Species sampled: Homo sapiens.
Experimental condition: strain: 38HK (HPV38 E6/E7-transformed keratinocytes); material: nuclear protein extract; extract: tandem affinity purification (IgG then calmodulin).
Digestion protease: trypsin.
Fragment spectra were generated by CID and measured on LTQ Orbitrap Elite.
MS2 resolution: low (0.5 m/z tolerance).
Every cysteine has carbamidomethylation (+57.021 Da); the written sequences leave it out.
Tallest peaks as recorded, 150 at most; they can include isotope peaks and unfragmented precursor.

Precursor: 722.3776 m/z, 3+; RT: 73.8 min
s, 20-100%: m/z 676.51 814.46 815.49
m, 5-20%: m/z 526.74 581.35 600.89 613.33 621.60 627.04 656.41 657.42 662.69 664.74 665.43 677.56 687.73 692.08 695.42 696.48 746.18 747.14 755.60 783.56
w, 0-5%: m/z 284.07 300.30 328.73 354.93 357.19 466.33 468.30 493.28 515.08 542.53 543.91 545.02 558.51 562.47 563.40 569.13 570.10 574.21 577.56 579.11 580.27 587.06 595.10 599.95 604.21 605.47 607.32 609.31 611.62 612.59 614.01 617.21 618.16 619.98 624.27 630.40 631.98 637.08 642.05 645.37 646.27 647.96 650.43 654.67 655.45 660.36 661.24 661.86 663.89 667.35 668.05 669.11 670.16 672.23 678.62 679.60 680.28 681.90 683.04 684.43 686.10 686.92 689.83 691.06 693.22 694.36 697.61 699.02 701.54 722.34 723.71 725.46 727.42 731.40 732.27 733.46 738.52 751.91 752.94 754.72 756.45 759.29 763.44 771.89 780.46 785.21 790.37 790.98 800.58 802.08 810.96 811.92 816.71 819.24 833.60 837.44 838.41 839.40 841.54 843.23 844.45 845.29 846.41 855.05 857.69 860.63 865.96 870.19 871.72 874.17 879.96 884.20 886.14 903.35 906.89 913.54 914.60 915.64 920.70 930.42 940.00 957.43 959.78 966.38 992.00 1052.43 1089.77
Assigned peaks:
  656.41 y6
  727.42 y7 +A
  814.46 y8 +S
  913.54 y9 +V
  837.44 b8
  627.04 b12++
  676.51 b13++ +V
  755.60 b15++ +SA
  657.42 y6 iso1
  815.49 y8 iso1
Top hit: DHTSLALVQN(deam)GDVSAPSAILR
Chance of being right: 70%